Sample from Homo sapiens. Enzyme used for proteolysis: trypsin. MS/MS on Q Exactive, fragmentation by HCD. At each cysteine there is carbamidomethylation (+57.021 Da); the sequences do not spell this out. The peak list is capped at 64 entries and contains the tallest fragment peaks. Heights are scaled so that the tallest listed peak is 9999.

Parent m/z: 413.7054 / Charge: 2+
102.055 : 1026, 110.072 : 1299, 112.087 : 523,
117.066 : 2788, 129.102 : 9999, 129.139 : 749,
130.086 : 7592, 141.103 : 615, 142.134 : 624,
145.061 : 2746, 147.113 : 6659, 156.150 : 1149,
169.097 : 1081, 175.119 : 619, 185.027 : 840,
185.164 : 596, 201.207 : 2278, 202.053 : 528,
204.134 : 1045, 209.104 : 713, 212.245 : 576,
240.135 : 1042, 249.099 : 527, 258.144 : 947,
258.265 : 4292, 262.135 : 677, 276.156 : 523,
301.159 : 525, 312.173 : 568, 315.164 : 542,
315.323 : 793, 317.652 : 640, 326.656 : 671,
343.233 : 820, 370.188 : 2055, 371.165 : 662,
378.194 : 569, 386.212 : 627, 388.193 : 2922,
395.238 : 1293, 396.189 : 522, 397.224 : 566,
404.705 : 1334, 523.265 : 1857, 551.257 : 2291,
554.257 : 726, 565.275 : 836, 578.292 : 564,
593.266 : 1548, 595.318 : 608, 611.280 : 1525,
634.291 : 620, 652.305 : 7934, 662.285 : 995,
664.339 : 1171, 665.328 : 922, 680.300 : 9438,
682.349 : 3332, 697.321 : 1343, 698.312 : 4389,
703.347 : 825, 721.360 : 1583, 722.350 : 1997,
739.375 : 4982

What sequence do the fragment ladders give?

The precursor's neutral mass is 825.396 Da, given m/z 413.7054 and charge 2+.

y series, C-terminal end first, starting from the mass of water plus a proton (19.018):
y1 147.113: +128.095 = K
y2 276.156: +129.043 = E
y4 595.318: +319.162 = maybe R + Y; order not shown
y5 682.349: +87.031 = S
y6 739.375: +57.026 = G
From the last y ion to the intact peptide (MH+): 87.03 = S

b-ion ladder, read starting at the N-terminus, from a single proton (1.007):
b2 145.061: +144.054 = maybe G + S; order not shown
b4 388.193: +243.132 = maybe D + K, or R + S; order not shown
b5 551.257: +163.064 = Y
b6 680.300: +129.043 = E
Difference between MH+ less water and the last b ion: 128.09 = K

The complement of y 595.318 lies 156.10 from b 388.193: R

The peptide matched here is SGSRYEK; its mass is calculated as 825.398 Da.

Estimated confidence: confident, 99%
Ion assignments: 102.055 (Imm-E) | 112.087 (Imm-R-NH3) | 117.066 (a2) | 129.102 (y1-H2O) | 130.086 (y1-NH3) | 145.061 (b2) | 147.113 (y1) | 258.144 (y2-H2O) | 276.156 (y2) | 301.159 (internal GSR) | 370.188 (y6^2) | 371.165 (b4-NH3) | 388.193 (b4) | 404.705 (prec-H2O^2) | 523.265 (a5) | 551.257 (b5) | 578.292 (y4-NH3) | 595.318 (y4) | 652.305 (a6) | 662.285 (b6-H2O) | 664.339 (y5-H2O) | 665.328 (y5-NH3) | 680.300 (b6) | 682.349 (y5) | 721.360 (y6-H2O) | 722.350 (y6-NH3) | 739.375 (y6)